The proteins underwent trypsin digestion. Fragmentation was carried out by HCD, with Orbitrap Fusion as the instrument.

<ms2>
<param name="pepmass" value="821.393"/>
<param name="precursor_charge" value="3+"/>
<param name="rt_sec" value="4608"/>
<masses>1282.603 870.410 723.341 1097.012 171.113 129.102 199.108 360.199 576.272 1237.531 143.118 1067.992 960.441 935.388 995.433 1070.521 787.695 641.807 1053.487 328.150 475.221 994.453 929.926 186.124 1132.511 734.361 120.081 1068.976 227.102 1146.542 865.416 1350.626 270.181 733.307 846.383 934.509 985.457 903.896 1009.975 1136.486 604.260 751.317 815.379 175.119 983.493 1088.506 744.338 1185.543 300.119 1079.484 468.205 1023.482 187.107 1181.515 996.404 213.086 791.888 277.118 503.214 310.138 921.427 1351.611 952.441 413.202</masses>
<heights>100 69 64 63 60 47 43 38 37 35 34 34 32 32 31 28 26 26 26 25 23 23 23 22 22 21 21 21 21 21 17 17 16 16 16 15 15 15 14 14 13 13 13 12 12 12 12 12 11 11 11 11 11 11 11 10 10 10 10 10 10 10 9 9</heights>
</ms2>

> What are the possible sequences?
GLVSSVIDGFHITSNPSTSESGDR [very likely, 90%]

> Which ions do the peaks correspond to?
F immonium: 120.081
a2+: 143.118
b2+: 171.113
y1+: 175.119
b3+: 270.181
y9++: 468.205
y7-H2O+: 733.307
y14++: 744.338
y7+: 751.317
y16++: 846.383
y17++: 903.896
y18++: 960.441
y19++: 1009.975
y20++: 1053.487
y21-NH3++: 1088.506
y21++: 1097.012
y11+: 1136.486
y22++: 1146.542
y12+: 1237.531
y13+: 1350.626

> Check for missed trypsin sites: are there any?
No missed cleavages.